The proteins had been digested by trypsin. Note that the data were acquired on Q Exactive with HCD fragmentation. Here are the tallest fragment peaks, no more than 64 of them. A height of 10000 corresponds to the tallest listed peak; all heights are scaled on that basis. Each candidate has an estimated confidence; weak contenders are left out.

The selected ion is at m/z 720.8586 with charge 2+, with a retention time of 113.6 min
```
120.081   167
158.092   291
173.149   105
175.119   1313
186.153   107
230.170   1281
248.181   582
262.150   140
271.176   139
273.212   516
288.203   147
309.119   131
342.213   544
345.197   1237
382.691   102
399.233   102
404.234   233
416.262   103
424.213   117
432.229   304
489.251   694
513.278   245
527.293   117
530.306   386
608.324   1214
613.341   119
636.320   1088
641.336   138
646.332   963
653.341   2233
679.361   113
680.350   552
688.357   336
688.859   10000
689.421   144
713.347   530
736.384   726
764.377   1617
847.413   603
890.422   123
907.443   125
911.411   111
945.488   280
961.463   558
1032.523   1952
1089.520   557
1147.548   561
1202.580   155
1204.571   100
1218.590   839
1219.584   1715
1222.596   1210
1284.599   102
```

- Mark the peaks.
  [(120.081, "F immonium"), (158.092, "y1-NH3"), (175.119, "y1"), (230.170, "intact tag"), (271.176, "y2-NH3"), (288.203, "y2"), (345.197, "b1"), (399.233, "y3-NH3"), (404.234, "a2"), (416.262, "y3"), (432.229, "b2"), (489.251, "b3"), (513.278, "y4-NH3"), (530.306, "y4"), (608.324, "a4"), (613.341, "y5-CH4SO"), (636.320, "b4"), (688.859, "precursor-CH4SO(2+)"), (736.384, "a5"), (764.377, "b5"), (847.413, "b6-CH4SO"), (911.411, "b6"), (945.488, "y8-CH4SO"), (961.463, "b7-CH4SO"), (1032.523, "y9-CH4SO"), (1089.520, "b8-CH4SO")]

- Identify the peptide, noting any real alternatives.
  (tmt)-DSGFQM(ox)NQLR
Probability: 99%
Runners-up: none in contention

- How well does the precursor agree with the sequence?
  Calc. m/z 720.8588, error -0.2 ppm.